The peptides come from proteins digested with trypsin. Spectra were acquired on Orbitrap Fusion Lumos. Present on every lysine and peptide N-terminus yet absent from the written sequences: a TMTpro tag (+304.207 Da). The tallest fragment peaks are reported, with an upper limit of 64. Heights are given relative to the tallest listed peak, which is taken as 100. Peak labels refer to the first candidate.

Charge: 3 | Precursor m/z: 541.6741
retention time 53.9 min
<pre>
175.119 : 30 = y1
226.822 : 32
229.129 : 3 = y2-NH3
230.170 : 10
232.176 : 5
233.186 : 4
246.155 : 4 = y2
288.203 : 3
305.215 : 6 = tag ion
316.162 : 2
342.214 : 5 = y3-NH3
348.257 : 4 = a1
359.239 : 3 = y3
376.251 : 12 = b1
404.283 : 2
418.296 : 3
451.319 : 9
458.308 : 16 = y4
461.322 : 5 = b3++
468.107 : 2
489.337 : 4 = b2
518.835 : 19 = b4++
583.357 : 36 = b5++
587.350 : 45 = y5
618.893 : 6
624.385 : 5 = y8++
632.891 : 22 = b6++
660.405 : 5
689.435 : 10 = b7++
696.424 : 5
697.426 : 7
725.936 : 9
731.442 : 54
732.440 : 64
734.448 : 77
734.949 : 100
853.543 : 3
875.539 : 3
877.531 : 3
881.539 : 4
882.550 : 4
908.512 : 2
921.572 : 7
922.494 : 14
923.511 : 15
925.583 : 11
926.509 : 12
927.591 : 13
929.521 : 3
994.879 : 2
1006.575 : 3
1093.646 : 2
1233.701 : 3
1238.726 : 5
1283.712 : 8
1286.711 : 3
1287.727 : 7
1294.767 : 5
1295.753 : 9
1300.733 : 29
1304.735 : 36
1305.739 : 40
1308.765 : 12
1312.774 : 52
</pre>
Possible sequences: {"ALKDEVIAR": 0.99}
PTMs: only the fixed ones | Formula: C60[13C]14H129N15[15N]4O20 | Monoisotopic mass: 1622.0012 Da | Precursor mass error: -0.5 ppm | Share of listed intensity explained: 24% | Cleavages seen: 8 of 8 | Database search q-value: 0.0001